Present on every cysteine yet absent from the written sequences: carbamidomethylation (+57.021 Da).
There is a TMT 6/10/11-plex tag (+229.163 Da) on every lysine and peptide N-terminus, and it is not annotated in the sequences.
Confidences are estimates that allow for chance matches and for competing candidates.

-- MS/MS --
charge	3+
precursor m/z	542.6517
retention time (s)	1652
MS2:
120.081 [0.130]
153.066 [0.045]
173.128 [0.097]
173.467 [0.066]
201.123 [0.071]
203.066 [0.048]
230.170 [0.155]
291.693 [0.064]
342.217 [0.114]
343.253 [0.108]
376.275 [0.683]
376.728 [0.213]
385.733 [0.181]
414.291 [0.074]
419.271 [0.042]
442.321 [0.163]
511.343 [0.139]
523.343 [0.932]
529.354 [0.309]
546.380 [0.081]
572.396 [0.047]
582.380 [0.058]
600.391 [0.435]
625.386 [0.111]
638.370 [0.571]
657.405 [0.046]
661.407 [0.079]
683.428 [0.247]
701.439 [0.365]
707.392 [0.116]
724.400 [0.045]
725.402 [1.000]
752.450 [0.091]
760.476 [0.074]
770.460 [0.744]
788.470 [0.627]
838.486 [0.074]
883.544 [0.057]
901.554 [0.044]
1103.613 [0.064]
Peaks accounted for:
y1 +K: 376.28
y2 +F: 523.34
y3 +D: 638.37
y4 +S: 725.40
y5 +L: 838.49
b1 +L: 343.25
b2 +V: 442.32
b3 +S: 529.35
b4 +A: 600.39
b5 +T: 701.44
b6 +S: 788.47
b7 +L: 901.55
b9 +SD: 1103.61
y4-H2O: 707.39
b3-H2O: 511.34
b4-H2O: 582.38
b5-H2O: 683.43
b6-H2O: 770.46
b7-H2O: 883.54
a4: 572.40
a6: 760.48
SL-CO internal: 173.13
SL internal: 201.12
SD internal: 203.07
immonium F: 120.08
whole tag: 230.17
Call: LVSATSLSDFK [very strong, 99%]
PTMs: only the fixed ones
Molecular formula: C68[13C]8H126N14[15N]2O22
Mass error: -6.7 ppm
Explained intensity: 85%
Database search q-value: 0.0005
Protein: Nicotinate-nucleotide pyrophosphorylase [carboxylating] (CTHT_0014810, G0S1U1)
Species: Chaetomium thermophilum
Precursor neutral mass: 1624.933 Da
Order not shown by the fragments: none

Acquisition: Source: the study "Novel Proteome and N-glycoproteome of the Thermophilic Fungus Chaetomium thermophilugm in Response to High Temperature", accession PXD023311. Species sampled: Thermochaetoides thermophila. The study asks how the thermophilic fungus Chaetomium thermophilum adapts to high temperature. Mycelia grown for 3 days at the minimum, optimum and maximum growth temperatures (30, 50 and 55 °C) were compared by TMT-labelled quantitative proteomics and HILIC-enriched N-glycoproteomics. Experimental condition: strain: CGMCC 3.17990; material: mycelium; medium: CCM medium; time: 3 days growth; temperature: 30, 50 and 55 °C mixed in one TMT set; fraction: 16. Proteolysis: trypsin. Spectra were recorded on Q Exactive Plus using HCD fragmentation.